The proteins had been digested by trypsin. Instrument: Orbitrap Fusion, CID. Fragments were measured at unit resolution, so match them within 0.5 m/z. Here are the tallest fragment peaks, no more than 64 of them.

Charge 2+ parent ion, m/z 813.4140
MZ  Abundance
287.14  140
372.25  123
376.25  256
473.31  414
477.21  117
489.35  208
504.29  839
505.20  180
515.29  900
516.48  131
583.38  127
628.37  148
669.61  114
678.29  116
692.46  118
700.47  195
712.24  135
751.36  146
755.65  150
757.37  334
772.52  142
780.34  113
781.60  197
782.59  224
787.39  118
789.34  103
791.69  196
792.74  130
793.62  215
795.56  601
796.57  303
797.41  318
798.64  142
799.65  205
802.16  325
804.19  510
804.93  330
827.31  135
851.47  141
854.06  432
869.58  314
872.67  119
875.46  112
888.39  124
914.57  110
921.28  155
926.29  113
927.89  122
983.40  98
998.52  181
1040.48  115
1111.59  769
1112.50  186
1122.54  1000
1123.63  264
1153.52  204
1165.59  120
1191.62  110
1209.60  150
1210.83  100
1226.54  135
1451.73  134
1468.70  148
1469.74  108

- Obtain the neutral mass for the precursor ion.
  1624.813 Da, calculated as (m/z − 1.00728) × 2.

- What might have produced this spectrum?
  [TMT6plex]-GLDIESYDSLER
Posterior probability: 99%
Next best: n/a

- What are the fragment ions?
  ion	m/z
b8	1122.54
b3	515.29
y4	504.29
y9	1111.59
precursor-H2O 2+	804.19
b5	757.37
y7	869.58
b8 M+1	1123.63
y9 M+1	1112.50
y8	998.52
y4 M+1	505.20
b9	1209.60
b4	628.37
b1 or y2-NH3	287.14
y10	1226.54
b11	1451.73
b3 M+1	516.48
a2	372.25
b9-H2O	1191.62

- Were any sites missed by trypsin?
  Missed cleavages: none.

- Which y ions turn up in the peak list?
  y4, y7, y8, y9 and y10.

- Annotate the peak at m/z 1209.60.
  The annotation at m/z 1209.60 is b9, which stands for the first 9 residues (GLDIESYDS), charge 1+.

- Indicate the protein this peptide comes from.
  Inactive tyrosine-protein kinase PEAK1 (PEAK1, Q9H792), residues 1209 to 1220.